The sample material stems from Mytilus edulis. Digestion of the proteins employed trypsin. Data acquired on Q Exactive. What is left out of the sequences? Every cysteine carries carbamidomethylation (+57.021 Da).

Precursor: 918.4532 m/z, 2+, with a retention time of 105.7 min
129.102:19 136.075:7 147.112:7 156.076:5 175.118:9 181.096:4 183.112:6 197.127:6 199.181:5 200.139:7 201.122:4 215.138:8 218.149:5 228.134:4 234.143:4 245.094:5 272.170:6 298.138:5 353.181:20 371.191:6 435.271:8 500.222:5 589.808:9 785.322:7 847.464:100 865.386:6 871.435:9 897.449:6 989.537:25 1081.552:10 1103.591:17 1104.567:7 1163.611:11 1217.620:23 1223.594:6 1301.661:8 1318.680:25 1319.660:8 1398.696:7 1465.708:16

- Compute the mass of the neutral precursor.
  1834.892 Da [(m/z − 1.00728) × 2].

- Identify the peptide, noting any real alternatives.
  EIQM[+15.9949]TNNAAPLSDIFR (prob. 99%)

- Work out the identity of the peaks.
  175.118 y1 | 435.271 y3 | 847.464 y7 | 989.537 y9 | 1103.591 y10 | 1217.620 y11 | 1318.680 y12 | 1465.708 y13 | 371.191 b3 | 353.181 b3-H2O | 215.138 a2 | 183.112 int. LS-H2O | 201.122 int. LS

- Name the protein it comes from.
  Uncharacterized protein (MEDL_49841, A0A8S3TUS9), residues 556 to 571 (not unique: other genes encoding it, 2).

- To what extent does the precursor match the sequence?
  The calculated m/z is 918.4515, so the error is +1.9 ppm.